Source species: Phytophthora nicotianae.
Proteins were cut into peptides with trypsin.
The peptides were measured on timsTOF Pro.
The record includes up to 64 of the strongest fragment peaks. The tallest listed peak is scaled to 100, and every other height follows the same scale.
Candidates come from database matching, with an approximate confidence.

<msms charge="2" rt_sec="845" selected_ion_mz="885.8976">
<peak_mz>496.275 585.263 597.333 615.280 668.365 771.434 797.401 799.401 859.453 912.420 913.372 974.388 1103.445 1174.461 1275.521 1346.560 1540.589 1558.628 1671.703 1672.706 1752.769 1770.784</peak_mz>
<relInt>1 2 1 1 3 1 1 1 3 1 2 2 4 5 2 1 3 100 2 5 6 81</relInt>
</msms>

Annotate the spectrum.
615.280 = y5, 974.388 = y8, 1103.445 = y9, 1174.461 = y10, 1275.521 = y11, 1346.560 = y12, 1558.628 = y14, 1671.703 = y15, 496.275 = b5, 597.333 = b6, 668.365 = b7, 797.401 = b8, 912.420 = b9, 1540.589 = y14-H2O, 1770.784 = precursor

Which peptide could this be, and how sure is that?
VLPDATAEDDENDPNR
Probability correct: 99%